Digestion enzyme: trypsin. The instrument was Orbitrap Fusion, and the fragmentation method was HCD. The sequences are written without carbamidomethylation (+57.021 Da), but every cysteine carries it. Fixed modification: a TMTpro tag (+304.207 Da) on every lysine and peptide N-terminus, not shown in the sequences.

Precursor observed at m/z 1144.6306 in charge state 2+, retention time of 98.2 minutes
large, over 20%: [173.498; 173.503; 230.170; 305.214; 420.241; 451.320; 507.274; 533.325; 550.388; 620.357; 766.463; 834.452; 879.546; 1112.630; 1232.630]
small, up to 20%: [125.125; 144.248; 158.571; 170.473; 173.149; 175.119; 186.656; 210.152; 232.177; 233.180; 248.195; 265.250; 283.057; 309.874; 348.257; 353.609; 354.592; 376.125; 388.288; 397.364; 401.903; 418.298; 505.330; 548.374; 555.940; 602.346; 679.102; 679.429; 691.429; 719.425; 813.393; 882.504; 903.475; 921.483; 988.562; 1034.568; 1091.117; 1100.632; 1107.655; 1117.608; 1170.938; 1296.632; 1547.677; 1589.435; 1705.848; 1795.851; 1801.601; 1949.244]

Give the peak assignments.
451.320 -> y1, 550.388 -> y2, 679.429 -> y3, 766.463 -> y4, 879.546 -> y5, 1107.655 -> y7, 420.241 -> b1, 533.325 -> b2, 620.357 -> b3, 719.425 -> b4, 834.452 -> b5, 921.483 -> b6, 1034.568 -> b7, 1296.632 -> b9, 602.346 -> b3-H2O, 903.475 -> b6-H2O, 1117.608 -> b8-CH4SO, 1232.630 -> b9-CH4SO, 505.330 -> a2, 691.429 -> a4, 1112.630 -> prec-CH4SO++, 305.214 -> cleaved tag

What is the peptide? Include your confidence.
DLSVDSLM(ox)DILSEVK
Match confidence: confident

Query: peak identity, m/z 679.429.
For m/z 679.429, the assignment is y3: the last 3 residues (EVK), charge 1+.

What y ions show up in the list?
y1, y2, y3, y4, y5 and y7.

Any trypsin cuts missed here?
Zero.